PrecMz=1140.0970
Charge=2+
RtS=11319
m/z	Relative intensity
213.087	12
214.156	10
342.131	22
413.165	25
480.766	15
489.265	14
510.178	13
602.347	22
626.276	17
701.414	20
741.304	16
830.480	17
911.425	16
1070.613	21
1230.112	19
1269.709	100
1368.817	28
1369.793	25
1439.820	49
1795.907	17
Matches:
1) DVNPDEAVAVGAAIQGAVLAGDVK	90%
Mods: none
Calculated mass: 2278.1805 Da
Share of listed intensity explained: 58%
Bond coverage: 7 of 23
Organism: Pseudomonas aeruginosa
Order not fixed by the main ion series: D1-A7, A9-V10, G11-A13, I14-A17, A20-K24
Assignments:
213.087,internal PD
413.165,internal PDEA
489.265,y5+
602.347,y6+
701.414,y7+
741.304,b7+
1070.613,y11+
1269.709,y14+
1439.820,y16+

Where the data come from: The sample under study is from Pseudomonas aeruginosa PAO1. Conditions of this sample: material: cells; medium: M9 minimal medium; time: 16 h (mid-log phase). The digestion used trypsin. These spectra were measured on Q Exactive.